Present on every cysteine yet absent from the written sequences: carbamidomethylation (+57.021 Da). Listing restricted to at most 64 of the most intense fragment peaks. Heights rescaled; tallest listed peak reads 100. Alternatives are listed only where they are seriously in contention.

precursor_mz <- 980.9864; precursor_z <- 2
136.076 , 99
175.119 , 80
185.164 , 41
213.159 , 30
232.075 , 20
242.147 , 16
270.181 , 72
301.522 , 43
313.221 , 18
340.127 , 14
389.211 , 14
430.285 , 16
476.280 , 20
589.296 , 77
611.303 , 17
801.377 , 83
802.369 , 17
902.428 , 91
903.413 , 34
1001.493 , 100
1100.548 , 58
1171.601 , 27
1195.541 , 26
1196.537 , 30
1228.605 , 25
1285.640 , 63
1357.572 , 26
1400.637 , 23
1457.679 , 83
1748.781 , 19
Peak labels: y1 175.119, y3 389.211, y5 589.296, y7 801.377, y8 902.428, y9 1001.493, y10 1100.548, y11 1171.601, y12 1228.605, y13 1285.640, y14 1400.637, y15 1457.679, y18 1748.781, b2 213.159, b3 270.181, y16-NH3²⁺ 802.369, a2 185.164, int LGA 242.147, immonium Y 136.076
Top hit: VLGAYGDGGAVVTPDAEVDR
Certainty: 99%
Modifications: none | Elemental formula: C84H133N23O31 | Error: +2.3 ppm | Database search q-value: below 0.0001 | Source protein: Daunorubicin biosynthesis sensory transduction protein DnrJ (dnrJ, P25048) | Location: 187-206 | Neutral mass: 1959.958 Da | Residues whose order the peaks leave open: V1-L2, A4-Y5, P14-D15, A16-E17, V18-D19

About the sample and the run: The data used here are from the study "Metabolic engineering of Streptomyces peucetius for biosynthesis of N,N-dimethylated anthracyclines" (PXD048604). Sample source (organism): Streptomyces peucetius subsp. caesius. enzyme=trypsin. Peptides were fragmented with HCD and the spectra were recorded on Q Exactive HF.